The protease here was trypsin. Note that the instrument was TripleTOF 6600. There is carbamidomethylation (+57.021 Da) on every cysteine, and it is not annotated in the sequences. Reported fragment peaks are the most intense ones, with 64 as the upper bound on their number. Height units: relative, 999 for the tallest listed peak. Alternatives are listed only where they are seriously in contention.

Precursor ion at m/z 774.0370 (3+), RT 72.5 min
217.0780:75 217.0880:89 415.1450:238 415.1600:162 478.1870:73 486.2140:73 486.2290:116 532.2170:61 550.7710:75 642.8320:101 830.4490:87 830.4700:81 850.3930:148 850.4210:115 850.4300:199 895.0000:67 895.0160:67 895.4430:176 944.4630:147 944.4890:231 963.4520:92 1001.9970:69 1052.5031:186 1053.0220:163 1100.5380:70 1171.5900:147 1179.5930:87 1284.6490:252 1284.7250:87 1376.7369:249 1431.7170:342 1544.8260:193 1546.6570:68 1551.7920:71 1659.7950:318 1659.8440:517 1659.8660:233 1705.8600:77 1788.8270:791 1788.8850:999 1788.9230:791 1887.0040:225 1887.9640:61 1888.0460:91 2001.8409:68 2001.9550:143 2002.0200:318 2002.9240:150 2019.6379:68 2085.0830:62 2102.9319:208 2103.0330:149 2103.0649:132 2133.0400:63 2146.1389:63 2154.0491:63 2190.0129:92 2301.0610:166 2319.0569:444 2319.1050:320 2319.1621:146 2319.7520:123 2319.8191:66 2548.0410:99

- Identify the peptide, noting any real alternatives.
  ESTDVEDLFIAHISGMDTLAR
Match confidence: 0.90
Alternative assignments: none

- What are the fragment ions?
  217.0780 b2
415.1450 b4-H2O
532.2170 b5
550.7710 y10++
642.8320 y12++
850.4210 y8
944.4890 y17++
1001.9970 y18++
1052.5031 y19++
1100.5380 y10
1171.5900 y11
1284.6490 y12
1431.7170 y13
1544.8260 y14
1659.8440 y15
1788.8850 y16
1887.9640 y17

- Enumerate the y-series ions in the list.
  y8, y10, y11, y12, y13, y14, y15, y16, y17, y18 and y19.

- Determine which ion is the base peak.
  m/z 1788.8850 is labelled y16, which refers to the last 16 residues (EDLFIAHISGMDTLAR), charge 1+.

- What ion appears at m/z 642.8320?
  The m/z 642.8320 peak is y12++, meaning the last 12 residues (IAHISGMDTLAR), charge 2+.